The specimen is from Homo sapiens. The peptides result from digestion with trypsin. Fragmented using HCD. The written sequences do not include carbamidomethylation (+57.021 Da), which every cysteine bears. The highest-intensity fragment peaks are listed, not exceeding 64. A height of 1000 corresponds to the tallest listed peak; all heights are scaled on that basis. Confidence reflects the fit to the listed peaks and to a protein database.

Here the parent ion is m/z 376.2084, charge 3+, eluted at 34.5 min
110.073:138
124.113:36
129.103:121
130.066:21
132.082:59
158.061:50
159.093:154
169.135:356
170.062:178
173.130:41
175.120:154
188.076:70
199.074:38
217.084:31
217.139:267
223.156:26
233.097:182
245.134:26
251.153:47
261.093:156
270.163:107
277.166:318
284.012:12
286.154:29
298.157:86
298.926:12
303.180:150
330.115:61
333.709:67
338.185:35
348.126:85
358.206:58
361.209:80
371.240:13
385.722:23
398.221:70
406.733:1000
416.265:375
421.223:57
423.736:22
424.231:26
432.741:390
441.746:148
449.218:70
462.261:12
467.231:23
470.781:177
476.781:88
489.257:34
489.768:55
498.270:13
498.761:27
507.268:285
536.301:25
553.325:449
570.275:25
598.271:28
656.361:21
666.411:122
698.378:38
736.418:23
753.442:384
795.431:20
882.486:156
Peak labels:
175.12  y1
303.18  y2
416.27  y3
553.33  y4
277.17  y4++
666.41  y5
333.71  y5++
753.44  y6
882.49  y7
441.75  y7++
507.27  y8++
245.13  b2
286.15  y2-NH3
536.30  y4-NH3
736.42  y6-NH3
432.74  y7-H2O++
217.14  a2
199.07  internal Q[+0.9840]S-H2O
217.08  internal Q[+0.9840]S
223.16  internal LH-CO
233.10  internal MQ[+0.9840]-CO
251.15  internal LH
261.09  internal MQ[+0.9840]
330.12  internal MQ[+0.9840]S-H2O
338.19  internal SLH
348.13  internal MQ[+0.9840]S
467.23  internal Q[+0.9840]SLH
110.07  immonium H
Ranked matches:
1) IMQ[+0.9840]SLHLQR - near certain, 99%
Formula: C48H83N15O14S
Share of listed intensity explained: 56%
Backbone bonds with an ion: 8 of 8
From protein: Rho GTPase-activating protein 12 (ARHGAP12, Q8IWW6)
Position in protein: 94-102
Residues the ladder does not order: none